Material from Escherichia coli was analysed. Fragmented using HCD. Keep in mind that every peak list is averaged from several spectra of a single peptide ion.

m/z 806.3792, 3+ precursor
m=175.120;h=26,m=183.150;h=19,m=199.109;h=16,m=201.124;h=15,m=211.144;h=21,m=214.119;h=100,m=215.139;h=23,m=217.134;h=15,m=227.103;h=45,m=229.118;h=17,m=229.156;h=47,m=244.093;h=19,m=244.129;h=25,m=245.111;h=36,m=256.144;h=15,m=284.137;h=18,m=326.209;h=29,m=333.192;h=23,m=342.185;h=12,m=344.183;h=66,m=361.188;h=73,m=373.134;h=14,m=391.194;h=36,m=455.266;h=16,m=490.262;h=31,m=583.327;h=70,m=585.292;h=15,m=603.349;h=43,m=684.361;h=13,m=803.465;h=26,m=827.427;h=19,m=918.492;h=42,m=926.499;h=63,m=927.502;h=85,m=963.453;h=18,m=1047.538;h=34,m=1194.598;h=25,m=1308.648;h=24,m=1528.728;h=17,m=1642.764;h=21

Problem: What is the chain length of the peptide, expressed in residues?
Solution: The peptide is 20 residues long.

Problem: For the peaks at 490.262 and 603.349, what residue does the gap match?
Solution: With a residue mass of 113.084, leucine or isoleucine (L/I) matches the gap of 113.087.

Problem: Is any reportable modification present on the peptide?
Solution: Yes, specifically carbamylation on the N-terminus.

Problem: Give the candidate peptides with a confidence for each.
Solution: [Carbamyl]-VAFMPWNGYNFEDSILVSER
Assignment confidence: firm, 99%
Could also be: none in contention

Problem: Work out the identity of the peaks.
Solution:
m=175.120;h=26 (y1),m=183.150;h=19 (?),m=199.109;h=16 (?),m=201.124;h=15 (SI internal),m=211.144;h=21 (?),m=214.119;h=100 (b2),m=215.139;h=23 (?),m=217.134;h=15 (?),m=227.103;h=45 (?),m=229.118;h=17 (?),m=229.156;h=47 (?),m=244.093;h=19 (?),m=244.129;h=25 (?),m=245.111;h=36 (?),m=256.144;h=15 (PW-CO internal),m=284.137;h=18 (PW internal),m=326.209;h=29 (?),m=333.192;h=23 (a3),m=342.185;h=12 (?),m=344.183;h=66 (?),m=361.188;h=73 (b3),m=373.134;h=14 (?),m=391.194;h=36 (y3),m=455.266;h=16 (?),m=490.262;h=31 (y4),m=583.327;h=70 (?),m=585.292;h=15 (?),m=603.349;h=43 (y5),m=684.361;h=13 (?),m=803.465;h=26 (y7),m=827.427;h=19 (?),m=918.492;h=42 (y8),m=926.499;h=63 (?),m=927.502;h=85 (?),m=963.453;h=18 (y16^2),m=1047.538;h=34 (y9),m=1194.598;h=25 (y10),m=1308.648;h=24 (y11),m=1528.728;h=17 (y13),m=1642.764;h=21 (y14)

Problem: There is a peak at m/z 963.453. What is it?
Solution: Identity of m/z 963.453: y16^2 - the last 16 residues (PWNGYNFEDSILVSER), charge 2+.

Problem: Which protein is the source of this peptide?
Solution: DNA-directed RNA polymerase subunit beta (rpoB, P0A8V2), residues 802 to 821.